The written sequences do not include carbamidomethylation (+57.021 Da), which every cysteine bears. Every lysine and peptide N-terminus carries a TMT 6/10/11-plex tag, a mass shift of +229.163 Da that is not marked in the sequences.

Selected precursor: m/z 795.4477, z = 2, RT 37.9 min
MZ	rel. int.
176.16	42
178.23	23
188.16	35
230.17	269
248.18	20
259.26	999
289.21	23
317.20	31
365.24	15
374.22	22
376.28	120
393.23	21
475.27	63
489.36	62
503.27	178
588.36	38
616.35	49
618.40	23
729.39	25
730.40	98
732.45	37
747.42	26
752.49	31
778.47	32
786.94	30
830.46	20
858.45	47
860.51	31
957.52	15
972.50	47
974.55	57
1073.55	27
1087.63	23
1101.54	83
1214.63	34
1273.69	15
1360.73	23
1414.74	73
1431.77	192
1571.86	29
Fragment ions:
tag ion	230.17
a1	289.21
b1	317.20
b2	374.22
y1	376.28
a3	475.27
y2	489.36
b3	503.27
a4	588.36
b4	616.35
y3	618.40
b5	730.40
y4	732.45
parent-NH3 2+	786.94
a6	830.46
b6	858.45
y5	860.51
y6-NH3	957.52
b7	972.50
y6	974.55
a8	1073.55
y7	1087.63
b8	1101.54
b9	1214.63
y9	1273.69
Plausible peptides:
1. SGEINQNELK (0.99)
Modified residues: only the fixed ones
Formula: C62[13C]8H118N16[15N]2O23
Monoisotopic mass: 1588.8826 Da
Cleavages seen: 9 of 9
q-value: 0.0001
Protein: UPF0053 protein YrkA (yrkA, P54428)
Protein positions: 194-203
Organism: Bacillus subtilis

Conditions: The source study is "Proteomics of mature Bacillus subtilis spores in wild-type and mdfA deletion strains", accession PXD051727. The biological source of the sample is Bacillus subtilis PY79. Experimental condition: strain: PY79; material: mature spores; extract: high pH reversed-phase peptide fraction; fraction: 3. The proteins underwent trypsin digestion. The peptides were measured on Orbitrap Fusion.